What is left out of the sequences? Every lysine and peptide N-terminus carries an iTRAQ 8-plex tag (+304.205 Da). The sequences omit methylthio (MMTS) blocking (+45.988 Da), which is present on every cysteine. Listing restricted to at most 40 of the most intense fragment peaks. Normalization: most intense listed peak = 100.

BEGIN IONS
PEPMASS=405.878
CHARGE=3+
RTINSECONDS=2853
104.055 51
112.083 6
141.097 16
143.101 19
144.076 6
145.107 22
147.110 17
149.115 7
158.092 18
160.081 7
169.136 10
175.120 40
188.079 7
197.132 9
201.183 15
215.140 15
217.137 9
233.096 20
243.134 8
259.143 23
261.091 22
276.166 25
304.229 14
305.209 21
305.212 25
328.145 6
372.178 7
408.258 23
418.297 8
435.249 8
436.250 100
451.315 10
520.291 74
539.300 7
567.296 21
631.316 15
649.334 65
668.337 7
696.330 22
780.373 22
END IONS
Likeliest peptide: MMEIMTR
Confidence: 0.98
Theoretical neutral mass: 1214.6128 Da
Intensity explained: 73%
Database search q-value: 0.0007
Protein: Small ribosomal subunit protein eS1 (RPS3A, P61247)
Location: 168-174
Species: Homo sapiens
Observed mass: 1214.612 Da
Matched peaks: 175.120 [y1]; 276.166 [y2]; 520.291 [y4]; 649.334 [y5]; 780.373 [y6]; 436.250 [b1]; 567.296 [b2]; 696.330 [b3]; 158.092 [y1-NH3]; 259.143 [y2-NH3]; 631.316 [y5-H2O]; 408.258 [a1]; 539.300 [a2]; 668.337 [a3]; 215.140 [int. EI-CO]; 233.096 [int. MT]; 243.134 [int. EI]; 261.091 [int. ME]; 104.055 [imm. M]; 305.212 [cleaved tag]

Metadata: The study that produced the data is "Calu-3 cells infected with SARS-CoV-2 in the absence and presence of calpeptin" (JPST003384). The sample was taken from Homo sapiens. Sample conditions: strain: Calu-3; material: cells. The protease used was trypsin. The mass spectrometer was TripleTOF 5600.